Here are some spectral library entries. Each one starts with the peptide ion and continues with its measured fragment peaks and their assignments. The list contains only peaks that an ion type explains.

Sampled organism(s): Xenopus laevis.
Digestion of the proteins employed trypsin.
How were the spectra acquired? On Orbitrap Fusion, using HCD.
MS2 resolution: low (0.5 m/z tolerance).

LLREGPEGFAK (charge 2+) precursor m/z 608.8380
129.1 100 y1-H2O
147.1 100 y1
199.2 23 a2
218.1 99 y2
227.2 12 b2
365.2 17 y3 or b3-H2O
383.1 16 b3
398.3 9 b7(2+)
422.2 34 y4
423.2 13 y4+i
426.9 29 b8(2+)
512.2 16 b4
552.4 20 y10(2+)
569.2 19 b5
599.9 37 precursor-H2O(2+)
705.3 21 y7
767.4 16 a7
795.4 45 b7
796.3 22 b7+i
824.4 10 a8
834.3 15 y8
852.4 84 b8
853.3 54 b8+i
990.5 12 y9
999.5 76 b9
1000.4 54 b9+i
1070.5 64 b10
1103.5 6 y10
1104.6 3 y10+i
Reliability: 99%